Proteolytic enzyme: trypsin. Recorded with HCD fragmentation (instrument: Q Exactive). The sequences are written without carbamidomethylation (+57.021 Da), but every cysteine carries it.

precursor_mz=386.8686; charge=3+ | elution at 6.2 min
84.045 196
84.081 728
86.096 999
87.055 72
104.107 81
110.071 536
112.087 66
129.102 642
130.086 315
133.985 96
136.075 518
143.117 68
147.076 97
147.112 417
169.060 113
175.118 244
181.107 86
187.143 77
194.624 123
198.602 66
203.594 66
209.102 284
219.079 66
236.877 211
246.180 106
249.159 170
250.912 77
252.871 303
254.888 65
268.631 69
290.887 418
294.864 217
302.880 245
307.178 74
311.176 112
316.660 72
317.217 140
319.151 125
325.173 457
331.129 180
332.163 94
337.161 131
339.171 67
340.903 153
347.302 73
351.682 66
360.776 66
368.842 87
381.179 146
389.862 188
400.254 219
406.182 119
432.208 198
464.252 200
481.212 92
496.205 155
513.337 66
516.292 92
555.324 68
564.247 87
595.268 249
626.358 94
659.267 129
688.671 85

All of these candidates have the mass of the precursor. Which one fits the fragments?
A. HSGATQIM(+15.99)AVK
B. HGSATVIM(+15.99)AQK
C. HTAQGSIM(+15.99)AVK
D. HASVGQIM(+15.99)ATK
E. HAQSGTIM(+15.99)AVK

E fits best.

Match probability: 99%
Annotated peaks: 86.096 imm(L/I), 84.081 imm(K-NH3), 129.102 y1-H2O, 110.071 imm(H), 147.112 y1, 130.086 y1-NH3, 209.102 b2, 400.254 y4-CH4SO, 464.252 y4, 84.045 imm(Q-NH3), 317.217 y3, 337.161 b3, 319.151 b3-H2O, 406.182 b4-H2O, 246.180 y2, 332.163 int IM(+15.99)A, 481.212 b5, 564.247 b6-H2O, 181.107 a2, 339.171 b7-H2O(2+), 203.594 b4-H2O(2+), 513.337 y5-CH4SO